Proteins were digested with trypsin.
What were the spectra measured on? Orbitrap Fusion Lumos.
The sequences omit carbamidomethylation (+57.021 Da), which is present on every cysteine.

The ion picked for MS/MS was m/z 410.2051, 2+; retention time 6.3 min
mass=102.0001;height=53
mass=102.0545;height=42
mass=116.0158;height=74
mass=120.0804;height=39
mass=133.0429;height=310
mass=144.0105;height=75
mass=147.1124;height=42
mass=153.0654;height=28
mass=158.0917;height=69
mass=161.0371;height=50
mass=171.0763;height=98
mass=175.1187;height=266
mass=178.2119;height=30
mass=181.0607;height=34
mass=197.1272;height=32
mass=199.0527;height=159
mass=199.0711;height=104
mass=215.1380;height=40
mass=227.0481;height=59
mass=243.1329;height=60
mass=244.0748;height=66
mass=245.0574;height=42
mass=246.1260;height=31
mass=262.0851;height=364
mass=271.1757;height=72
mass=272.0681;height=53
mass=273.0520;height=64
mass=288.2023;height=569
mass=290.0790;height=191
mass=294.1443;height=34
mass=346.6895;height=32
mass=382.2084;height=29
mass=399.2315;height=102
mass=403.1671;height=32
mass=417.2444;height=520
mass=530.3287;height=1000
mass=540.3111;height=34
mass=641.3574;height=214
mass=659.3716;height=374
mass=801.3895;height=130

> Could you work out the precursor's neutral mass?
Mass (neutral) 818.396 Da, computed as (m/z − 1.00728) × 2.

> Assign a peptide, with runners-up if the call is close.
CEIGNVK
Estimated confidence: 98%
Other possibilities: none in contention

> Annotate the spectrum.
E immonium (102.0545), a1 (133.0429), y1 (147.1124), int(EI-28) (215.1380), int(EI) (243.1329), a2 (262.0851), b2-18 (272.0681), b2 (290.0790), y4-18 (399.2315), b3 (403.1671), y4 (417.2444), y5 (530.3287), y6-18 (641.3574), y6 (659.3716)

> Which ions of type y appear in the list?
y1, y4, y5 and y6.

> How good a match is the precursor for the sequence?
Theoretical m/z 410.2051; mass error 0.0 ppm.